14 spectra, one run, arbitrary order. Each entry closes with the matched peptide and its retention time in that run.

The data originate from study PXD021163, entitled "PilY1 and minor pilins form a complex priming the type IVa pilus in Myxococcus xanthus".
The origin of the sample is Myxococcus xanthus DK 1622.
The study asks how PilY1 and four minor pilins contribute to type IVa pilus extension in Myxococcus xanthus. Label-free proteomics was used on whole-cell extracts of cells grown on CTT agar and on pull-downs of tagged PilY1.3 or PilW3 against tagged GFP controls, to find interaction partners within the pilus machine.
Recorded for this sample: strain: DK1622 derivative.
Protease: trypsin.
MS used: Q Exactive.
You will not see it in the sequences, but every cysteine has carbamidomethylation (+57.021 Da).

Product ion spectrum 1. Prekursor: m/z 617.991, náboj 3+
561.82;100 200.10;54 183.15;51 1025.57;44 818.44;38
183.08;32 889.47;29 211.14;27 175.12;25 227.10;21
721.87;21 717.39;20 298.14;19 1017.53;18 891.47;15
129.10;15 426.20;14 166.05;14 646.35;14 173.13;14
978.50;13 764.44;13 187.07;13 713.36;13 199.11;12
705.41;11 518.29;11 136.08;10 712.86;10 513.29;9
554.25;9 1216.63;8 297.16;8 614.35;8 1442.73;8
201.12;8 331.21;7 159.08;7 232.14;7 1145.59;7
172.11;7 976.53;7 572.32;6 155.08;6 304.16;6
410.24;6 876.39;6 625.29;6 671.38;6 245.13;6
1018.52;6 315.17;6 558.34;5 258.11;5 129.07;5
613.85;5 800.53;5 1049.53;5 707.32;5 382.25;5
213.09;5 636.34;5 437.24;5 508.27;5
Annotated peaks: y1 175.12; y2 304.16; y4 518.29; y5 646.35; y6 717.39; y7 818.44; y8 889.47; y9 1017.53; y10 1145.59; y11 1216.63; y13 1442.73; y13++ 721.87; b2 200.10; b3 297.16; b4 410.24; b6 636.34; y5-NH3++ 315.17; y13-H2O++ 712.86; y13-NH3++ 713.36; b2-NH3 183.08; a2 172.11; a4 382.25; int(PEA) 298.14; int(PEAQ) 426.20; int(PIPE) 437.24; int(PIPEA) 508.27; int(PEAQQA) 625.29
Best match: AQPIPEAQQATAQTLER
P(correct): 0.99
RT: 44.5 min

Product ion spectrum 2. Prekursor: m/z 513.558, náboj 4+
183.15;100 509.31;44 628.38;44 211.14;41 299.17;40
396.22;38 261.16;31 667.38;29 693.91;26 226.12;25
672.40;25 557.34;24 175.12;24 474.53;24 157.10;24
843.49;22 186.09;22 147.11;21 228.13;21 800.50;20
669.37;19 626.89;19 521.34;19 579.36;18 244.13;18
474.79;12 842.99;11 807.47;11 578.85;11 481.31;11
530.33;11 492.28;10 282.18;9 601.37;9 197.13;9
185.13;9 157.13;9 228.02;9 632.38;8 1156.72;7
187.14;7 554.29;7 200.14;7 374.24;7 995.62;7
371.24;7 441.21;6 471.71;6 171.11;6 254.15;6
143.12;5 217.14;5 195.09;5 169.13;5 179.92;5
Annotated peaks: y1 147.11; y2 261.16; y3 374.24; y5 530.33; y6 601.37; y7 672.40; y8 800.50; y10++ 521.34; y11 1156.72; y11++ 578.85; y12++ 628.38; y13++ 693.91; y15++ 807.47; y16++ 842.99; y18+++ 632.38; y18++++ 474.53; b2 157.10; b3 254.15; y2-NH3 244.13; int(AGV) 228.13; int(PLA) 282.18; int(LAN) 299.17; int(PLAN) 396.22; int(PLANL) 509.31; y18++++ isotope 474.79; y16++ isotope 843.49
Best match: GVPLANLMVDKLKAAGVLNK
P(correct): 0.99
RT: 89.9 min

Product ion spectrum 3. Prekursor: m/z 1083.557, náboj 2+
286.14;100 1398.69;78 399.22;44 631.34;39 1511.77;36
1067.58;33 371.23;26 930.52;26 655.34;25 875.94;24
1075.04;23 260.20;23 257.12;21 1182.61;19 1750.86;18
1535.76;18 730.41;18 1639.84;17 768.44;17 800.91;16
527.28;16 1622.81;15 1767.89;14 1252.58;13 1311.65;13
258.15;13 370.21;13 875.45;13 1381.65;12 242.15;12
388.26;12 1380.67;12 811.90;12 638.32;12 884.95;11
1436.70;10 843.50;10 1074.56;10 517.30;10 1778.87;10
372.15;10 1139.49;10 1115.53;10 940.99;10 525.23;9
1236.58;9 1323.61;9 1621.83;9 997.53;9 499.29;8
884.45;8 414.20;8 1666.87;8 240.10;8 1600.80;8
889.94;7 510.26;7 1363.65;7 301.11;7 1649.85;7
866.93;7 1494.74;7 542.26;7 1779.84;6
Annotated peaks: y2 260.20; y3 388.26; y4 517.30; y5 631.34; y6 730.41; y7 843.50; y8 930.52; y9 1067.58; y10 1182.61; y11 1311.65; y12 1398.69; y13 1511.77; y14 1639.84; y15 1767.89; y15++ 884.45; y16++ 940.99; y17++ 997.53; b3 286.14; b4 399.22; b5 527.28; b6 655.34; b11 1236.58; b12 1323.61; b13 1436.70; b14 1535.76; b16 1778.87; b16++ 889.94; y3-NH3 371.23; y4-H2O 499.29; y12-H2O 1380.67; y12-NH3 1381.65; y13-NH3 1494.74; y14-H2O 1621.83; y14-NH3 1622.81; y14-NH3++ 811.90; y15-NH3 1750.86; y15-H2O++ 875.45; y15-NH3++ 875.94; b5-NH3 510.26; b6-NH3 638.32; a3 258.15; prec-H2O++ 1074.56; prec-NH3++ 1075.04; int(IQ) 242.15; int(QQ) 257.12; int(IQQ) 370.21; int(NEQ) 372.15; y15++ isotope 884.95
Best match: GDLIQQISEDHSLVNEQIK
P(correct): 0.99
RT: 72.4 min

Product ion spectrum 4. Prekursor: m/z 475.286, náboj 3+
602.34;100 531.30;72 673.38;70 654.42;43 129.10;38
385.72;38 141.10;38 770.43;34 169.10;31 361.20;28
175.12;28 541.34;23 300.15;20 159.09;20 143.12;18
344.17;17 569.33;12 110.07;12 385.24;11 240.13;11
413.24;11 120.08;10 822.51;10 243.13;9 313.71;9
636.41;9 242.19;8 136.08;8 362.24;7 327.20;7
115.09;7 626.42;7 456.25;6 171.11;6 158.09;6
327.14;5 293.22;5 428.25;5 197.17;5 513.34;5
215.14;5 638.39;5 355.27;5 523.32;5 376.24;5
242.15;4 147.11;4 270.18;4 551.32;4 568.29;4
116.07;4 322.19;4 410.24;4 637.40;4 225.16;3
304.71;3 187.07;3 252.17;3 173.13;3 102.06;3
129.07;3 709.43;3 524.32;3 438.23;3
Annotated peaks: y1 175.12; y2 361.20; y4 531.30; y5 602.34; y6 673.38; y7 770.43; y7++ 385.72; b2 242.19; b3 355.27; b5 541.34; b6 654.42; b7++ 376.24; b8 822.51; y1-NH3 158.09; y2-NH3 344.17; b2-NH3 225.16; b5-H2O 523.32; b6-H2O 636.41; a5 513.34; a6 626.42; int(AG) 129.07; int(PA-CO) 141.10; int(GL-CO) 143.12; int(PA) 169.10; int(GL) 171.11; int(EG) 187.07; int(LE-CO) 215.14; int(PAA) 240.13; int(AGL) 242.15; int(LE) 243.13; int(LEG) 300.15; int(PAAGL) 410.24; int(LEGL) 413.24; imm(E) 102.06; imm(W) 159.09
Best match: LKLEGLPAAGLWR
P(correct): 0.98
RT: 76.8 min

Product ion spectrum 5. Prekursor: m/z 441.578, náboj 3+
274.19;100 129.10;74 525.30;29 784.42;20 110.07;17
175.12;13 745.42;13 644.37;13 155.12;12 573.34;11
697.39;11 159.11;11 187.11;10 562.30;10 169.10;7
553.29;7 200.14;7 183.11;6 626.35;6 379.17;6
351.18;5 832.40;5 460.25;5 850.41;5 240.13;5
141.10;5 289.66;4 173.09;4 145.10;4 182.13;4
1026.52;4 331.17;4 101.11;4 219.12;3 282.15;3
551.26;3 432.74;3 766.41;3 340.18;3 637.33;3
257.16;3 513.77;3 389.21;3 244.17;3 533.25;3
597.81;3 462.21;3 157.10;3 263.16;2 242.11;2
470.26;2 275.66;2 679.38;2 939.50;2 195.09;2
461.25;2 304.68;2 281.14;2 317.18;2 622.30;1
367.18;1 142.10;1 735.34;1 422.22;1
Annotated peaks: y1 175.12; y2 274.19; y3 389.21; y4 460.25; y5 573.34; y6 644.37; y7 745.42; y9 939.50; y9++ 470.26; y10 1026.52; y10++ 513.77; y11++ 562.30; y12++ 597.81; b2 200.14; b6++ 289.66; b7++ 340.18; y2-NH3 257.16; y8-H2O++ 432.74; y9-H2O++ 461.25; y11-H2O++ 553.29; b2-H2O 182.13; b2-NH3 183.11; b6-NH3++ 281.14; b7-H2O++ 331.17; b8-NH3++ 367.18; a1 101.11; int(AP-CO) 141.10; int(TA-CO) 145.10; int(AP) 169.10; int(TA) 173.09; int(GH) 195.09; int(PSG) 242.11; int(PSGH) 379.17; int(PSGHTA) 551.26; imm(H) 110.07
Best match: KAPSGHTALADVR
P(correct): 0.99
RT: 13.6 min

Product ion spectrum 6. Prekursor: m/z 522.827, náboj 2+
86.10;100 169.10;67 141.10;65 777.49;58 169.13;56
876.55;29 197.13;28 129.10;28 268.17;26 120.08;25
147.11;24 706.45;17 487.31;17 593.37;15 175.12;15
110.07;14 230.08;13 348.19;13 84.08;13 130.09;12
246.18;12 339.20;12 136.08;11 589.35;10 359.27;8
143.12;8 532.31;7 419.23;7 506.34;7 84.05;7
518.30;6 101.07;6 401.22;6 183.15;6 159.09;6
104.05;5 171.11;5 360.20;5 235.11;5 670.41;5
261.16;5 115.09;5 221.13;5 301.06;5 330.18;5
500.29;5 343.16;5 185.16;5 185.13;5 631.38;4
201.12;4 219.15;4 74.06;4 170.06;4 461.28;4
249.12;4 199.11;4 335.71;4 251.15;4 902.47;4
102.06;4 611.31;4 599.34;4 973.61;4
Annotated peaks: y1 147.11; y2 246.18; y3 359.27; y4 506.34; y5 593.37; y6 706.45; y7 777.49; y8 876.55; y9 973.61; y9++ 487.31; b2 169.10; b3 268.17; b4 339.20; y1-H2O 129.10; y1-NH3 130.09; a2 141.10; int(VA-CO) 143.12; int(PV-CO) 169.13; int(VA) 171.11; int(AI) 185.13; int(PV) 197.13; int(IS) 201.12; int(SF) 235.11; int(FL) 261.16; int(ISF-H2O) 330.18; int(ISF) 348.19; int(AISF) 419.23; int(ISFL) 461.28; imm(K-NH3) 84.08; imm(L/I) 86.10; imm(F) 120.08
Best match: APVAISFLVK
P(correct): 0.99
RT: 76.6 min

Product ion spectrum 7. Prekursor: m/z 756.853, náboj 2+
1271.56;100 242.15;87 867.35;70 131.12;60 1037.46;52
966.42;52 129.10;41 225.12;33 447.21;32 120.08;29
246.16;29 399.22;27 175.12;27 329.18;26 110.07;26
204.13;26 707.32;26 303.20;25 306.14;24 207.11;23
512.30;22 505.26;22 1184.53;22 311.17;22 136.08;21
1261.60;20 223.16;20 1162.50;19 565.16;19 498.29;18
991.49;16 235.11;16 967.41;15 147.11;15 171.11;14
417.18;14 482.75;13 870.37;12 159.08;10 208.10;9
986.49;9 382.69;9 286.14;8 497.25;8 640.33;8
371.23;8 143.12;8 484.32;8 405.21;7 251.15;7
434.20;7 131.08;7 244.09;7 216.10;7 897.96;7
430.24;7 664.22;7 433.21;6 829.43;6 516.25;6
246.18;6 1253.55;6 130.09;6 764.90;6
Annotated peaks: y1 147.11; y2 204.13; y3 303.20; y5 505.26; y7 707.32; y8 867.35; y9 966.42; y10 1037.46; y11 1184.53; y12 1271.56; b2 242.15; b3 329.18; y1-H2O 129.10; y1-NH3 130.09; y12-H2O 1253.55; b2-NH3 225.12; b3-H2O 311.17; int(AV-CO) 143.12; int(AV) 171.11; int(SF-CO) 207.11; int(QS) 216.10; int(SF) 235.11; int(SFA) 306.14; int(SFAV) 405.21; int(QSFA) 434.20; imm(F) 120.08
Best match: IQSFAVCSDSDVGK
P(correct): 0.99
RT: 38.9 min

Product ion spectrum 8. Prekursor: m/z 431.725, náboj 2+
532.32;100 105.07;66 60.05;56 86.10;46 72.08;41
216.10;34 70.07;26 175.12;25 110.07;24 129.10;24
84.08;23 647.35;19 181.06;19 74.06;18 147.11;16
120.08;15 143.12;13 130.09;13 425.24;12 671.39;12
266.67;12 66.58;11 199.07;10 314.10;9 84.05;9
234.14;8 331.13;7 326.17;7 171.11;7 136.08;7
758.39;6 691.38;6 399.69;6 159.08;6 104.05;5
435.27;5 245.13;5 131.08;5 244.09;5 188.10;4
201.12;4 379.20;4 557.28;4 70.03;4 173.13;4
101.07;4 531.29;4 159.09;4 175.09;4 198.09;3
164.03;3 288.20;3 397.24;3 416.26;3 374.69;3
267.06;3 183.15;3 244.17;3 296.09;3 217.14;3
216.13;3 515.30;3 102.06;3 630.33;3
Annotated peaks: y1 175.12; y2 288.20; y3 435.27; y4 532.32; y4++ 266.67; y5 647.35; b2 216.10; b3 331.13; y4-NH3 515.30; y5-NH3 630.33; y6-NH3 758.39; y6-H2O++ 379.20; b2-H2O 198.09; b2-NH3 199.07; b3-NH3 314.10; a1 60.05; a2 188.10; int(PF-CO) 217.14; int(QD) 244.09; int(PF) 245.13; imm(P) 70.07; imm(Q-NH3) 84.05; imm(L/I) 86.10; imm(Q) 101.07; imm(F) 120.08
Best match: SQDPFLR
P(correct): 0.99
RT: 33.1 min

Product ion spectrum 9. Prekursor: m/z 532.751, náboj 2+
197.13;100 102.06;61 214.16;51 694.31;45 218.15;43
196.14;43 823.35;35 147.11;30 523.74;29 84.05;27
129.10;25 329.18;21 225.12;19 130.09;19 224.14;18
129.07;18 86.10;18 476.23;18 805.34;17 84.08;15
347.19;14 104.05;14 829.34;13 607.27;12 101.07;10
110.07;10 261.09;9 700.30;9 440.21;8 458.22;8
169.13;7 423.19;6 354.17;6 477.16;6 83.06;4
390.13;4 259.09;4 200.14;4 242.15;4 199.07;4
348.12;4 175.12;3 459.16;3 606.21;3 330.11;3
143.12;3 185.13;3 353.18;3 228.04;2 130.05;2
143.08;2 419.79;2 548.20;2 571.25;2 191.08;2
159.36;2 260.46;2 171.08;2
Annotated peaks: y1 147.11; y2 218.15; y3 347.19; y4 476.23; y5 607.27; y6 694.31; y7 823.35; b2 242.15; b4 458.22; y1-H2O 129.10; y1-NH3 130.09; y2-H2O 200.14; y3-H2O 329.18; y7-H2O 805.34; b2-H2O 224.14; b2-NH3 225.12; b3-H2O 353.18; b3-NH3 354.17; b4-H2O 440.21; b5-H2O 571.25; b6-H2O 700.30; b7-H2O 829.34; a1 101.07; a2 214.16; prec-H2O++ 523.74; int(EE) 259.09; int(ME) 261.09; int(ESM-H2O) 330.11; int(ESM) 348.12; int(MEE) 390.13; int(ESME) 477.16; imm(E-H2O) 84.05; imm(K-NH3) 84.08; imm(L/I) 86.10; imm(E) 102.06; imm(M) 104.05
Best match: QIESMEEAK
P(correct): 0.99
RT: 16.0 min

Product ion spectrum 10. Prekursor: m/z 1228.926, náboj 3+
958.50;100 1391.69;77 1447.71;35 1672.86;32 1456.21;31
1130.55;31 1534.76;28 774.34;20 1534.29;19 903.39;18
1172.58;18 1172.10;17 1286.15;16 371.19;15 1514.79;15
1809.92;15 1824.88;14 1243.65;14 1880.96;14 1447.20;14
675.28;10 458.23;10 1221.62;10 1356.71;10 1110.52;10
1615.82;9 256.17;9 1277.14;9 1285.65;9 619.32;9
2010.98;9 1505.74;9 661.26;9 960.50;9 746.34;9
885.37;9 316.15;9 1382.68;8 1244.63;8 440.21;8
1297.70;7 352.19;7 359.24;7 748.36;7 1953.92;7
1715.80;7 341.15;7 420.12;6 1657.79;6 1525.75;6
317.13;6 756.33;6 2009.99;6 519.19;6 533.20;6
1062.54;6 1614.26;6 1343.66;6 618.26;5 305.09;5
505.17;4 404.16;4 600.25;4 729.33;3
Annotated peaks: y3 359.24; y5 619.32; y6 748.36; y8 958.50; y10 1130.55; y12 1356.71; y14 1514.79; y16 1672.86; y17 1809.92; y18 1880.96; y19 2009.99; y22++ 1172.10; y23++ 1221.62; y24++ 1285.65; y26++ 1391.69; y27++ 1456.21; y28++ 1505.74; y30++ 1614.26; y31++ 1657.79; b3 256.17; b4 371.19; b5 458.23; b6 618.26; b7 675.28; b8 774.34; b9 903.39; y24-NH3++ 1277.14; y26-H2O++ 1382.68; y27-H2O++ 1447.20; y27-NH3++ 1447.71; y29-NH3++ 1525.75; b5-H2O 440.21; b6-H2O 600.25; b8-H2O 756.33; b9-H2O 885.37; a8 746.34; int(SCG) 305.09; int(LDS) 316.15; int(CGV) 317.13; int(PDQ) 341.15; int(SCGV) 404.16; int(DSCG) 420.12; y24++ isotope 1286.15
Best match: AALDSCGVEPDQVGYIEAHGTGTLLGDPIEMEALR
P(correct): 0.99
RT: 94.1 min

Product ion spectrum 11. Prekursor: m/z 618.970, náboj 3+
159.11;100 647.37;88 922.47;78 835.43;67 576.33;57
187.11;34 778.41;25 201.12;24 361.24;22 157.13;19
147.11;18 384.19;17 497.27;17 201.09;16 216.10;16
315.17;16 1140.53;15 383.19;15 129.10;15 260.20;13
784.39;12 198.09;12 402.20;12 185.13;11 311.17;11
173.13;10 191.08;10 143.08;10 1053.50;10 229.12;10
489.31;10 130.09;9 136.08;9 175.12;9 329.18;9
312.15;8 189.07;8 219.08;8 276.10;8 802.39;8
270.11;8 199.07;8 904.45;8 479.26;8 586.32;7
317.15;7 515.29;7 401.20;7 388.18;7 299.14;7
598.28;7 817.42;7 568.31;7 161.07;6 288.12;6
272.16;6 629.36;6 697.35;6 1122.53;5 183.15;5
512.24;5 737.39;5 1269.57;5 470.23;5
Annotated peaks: y1 147.11; y2 260.20; y3 361.24; y4 489.31; y5 576.33; y6 647.37; y7 778.41; y8 835.43; y9 922.47; y10 1053.50; y11 1140.53; y12 1269.57; b2 187.11; b3 315.17; b4 402.20; b5 515.29; b6 586.32; b8 802.39; y1-H2O 129.10; y1-NH3 130.09; y6-H2O 629.36; y8-H2O 817.42; y11-H2O 1122.53; b4-H2O 384.19; b5-H2O 497.27; b6-H2O 568.31; b7-H2O 697.35; b8-H2O 784.39; a2 159.11; int(LA-CO) 157.13; int(GM-CO) 161.07; int(SL-CO) 173.13; int(LA) 185.13; int(GM) 189.07; int(SM-CO) 191.08; int(QS-H2O) 198.09; int(AE) 201.09; int(SL) 201.12; int(QS) 216.10; int(SM) 219.08; int(AES-H2O) 270.11; int(SLA) 272.16; int(MSG) 276.10; int(AES) 288.12; int(SQT-H2O) 299.14; int(QSL-H2O) 311.17; int(SQT) 317.15; int(QSL) 329.18; int(ASQT) 388.18; int(SLAE) 401.20
Best match: SVQSLAESMSGMASQTLK
P(correct): 0.99
RT: 81.0 min

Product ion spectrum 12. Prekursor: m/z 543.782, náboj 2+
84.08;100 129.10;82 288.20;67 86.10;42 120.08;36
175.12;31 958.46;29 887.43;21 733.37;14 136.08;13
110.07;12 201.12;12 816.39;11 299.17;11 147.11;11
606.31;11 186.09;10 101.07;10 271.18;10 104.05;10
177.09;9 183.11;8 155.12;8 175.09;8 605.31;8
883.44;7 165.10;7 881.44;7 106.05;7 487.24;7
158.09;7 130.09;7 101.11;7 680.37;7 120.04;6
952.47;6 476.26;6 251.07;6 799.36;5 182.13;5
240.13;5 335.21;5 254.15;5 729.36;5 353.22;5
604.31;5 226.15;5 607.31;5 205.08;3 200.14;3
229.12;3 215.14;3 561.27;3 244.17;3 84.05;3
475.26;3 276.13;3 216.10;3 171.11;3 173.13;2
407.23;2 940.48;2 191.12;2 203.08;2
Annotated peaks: y1 175.12; y2 288.20; y5 729.36; y6 816.39; y7 887.43; y8 958.46; b2 200.14; b3 271.18; b7 799.36; y1-NH3 158.09; b2-H2O 182.13; b2-NH3 183.11; b3-NH3 254.15; a1 101.11; imm(K-NH3) 84.08; imm(L/I) 86.10; imm(Y) 136.08
Best match: KAASYYDLR
P(correct): 0.99
RT: 23.2 min

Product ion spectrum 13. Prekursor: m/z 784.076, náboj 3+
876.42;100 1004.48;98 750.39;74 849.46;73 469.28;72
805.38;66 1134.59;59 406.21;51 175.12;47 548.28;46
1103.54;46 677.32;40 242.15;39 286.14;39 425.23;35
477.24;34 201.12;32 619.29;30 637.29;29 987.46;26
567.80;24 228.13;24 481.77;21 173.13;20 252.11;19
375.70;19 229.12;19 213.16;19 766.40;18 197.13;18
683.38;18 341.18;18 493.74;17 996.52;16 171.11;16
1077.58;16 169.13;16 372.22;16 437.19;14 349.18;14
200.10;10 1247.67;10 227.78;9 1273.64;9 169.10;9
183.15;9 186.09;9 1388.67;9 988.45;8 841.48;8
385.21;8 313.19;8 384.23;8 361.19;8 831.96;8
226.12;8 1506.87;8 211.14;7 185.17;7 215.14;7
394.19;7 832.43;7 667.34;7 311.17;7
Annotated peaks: y1 175.12; y3 349.18; y4 406.21; y5 477.24; y6 548.28; y7 677.32; y8 805.38; y9 876.42; y10 1004.48; y11 1103.54; y13 1273.64; y14 1388.67; b2 252.11; b4 437.19; b7 750.39; b7++ 375.70; b8 849.46; b8++ 425.23; b9++ 481.77; b10 1077.58; b11 1134.59; b11++ 567.80; b12 1247.67; y8-H2O++ 394.19; y10-NH3 987.46; y10-H2O++ 493.74; b6-H2O 619.29; b8-NH3 832.43; int(GL) 171.11; int(SI-CO) 173.13; int(LV-CO) 185.17; int(NA) 186.09; int(QA) 200.10; int(SI) 201.12; int(LV) 213.16; int(VQ) 228.13; int(LD) 229.12; int(LDG) 286.14; int(VLDG) 385.21
Best match: NHNASILVLDGLVQAQEAAGSSR
P(correct): 0.99
RT: 82.4 min

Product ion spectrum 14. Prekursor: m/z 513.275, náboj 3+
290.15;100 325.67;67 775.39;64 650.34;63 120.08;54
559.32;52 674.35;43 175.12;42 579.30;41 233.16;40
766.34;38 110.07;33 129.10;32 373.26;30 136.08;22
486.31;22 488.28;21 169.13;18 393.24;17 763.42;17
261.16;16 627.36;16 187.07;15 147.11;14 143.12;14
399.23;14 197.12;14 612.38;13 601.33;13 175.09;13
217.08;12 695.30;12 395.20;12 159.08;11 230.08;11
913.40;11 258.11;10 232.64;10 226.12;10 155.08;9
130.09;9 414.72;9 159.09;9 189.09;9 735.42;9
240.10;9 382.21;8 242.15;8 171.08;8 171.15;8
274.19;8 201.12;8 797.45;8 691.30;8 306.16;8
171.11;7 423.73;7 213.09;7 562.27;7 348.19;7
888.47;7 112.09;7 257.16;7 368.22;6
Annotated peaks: y1 175.12; y2 274.19; y3 373.26; y4 488.28; y5 559.32; y6 674.35; y7 775.39; b3 393.24; b3++ 197.12; b4++ 232.64; b5 579.30; b5++ 290.15; b6 650.34; b6++ 325.67; b7 763.42; b7++ 382.21; y2-NH3 257.16; b2-NH3++ 120.08; b5-NH3 562.27; b8-H2O++ 423.73; a7 735.42; int(AD-CO) 159.08; int(AD) 187.07; int(TD-CO) 189.09; int(TD) 217.08; int(ADA) 258.11; imm(H) 110.07; imm(R-NH3) 112.09
Best match: RVHADALTDADVVR
P(correct): 0.99
RT: 29.0 min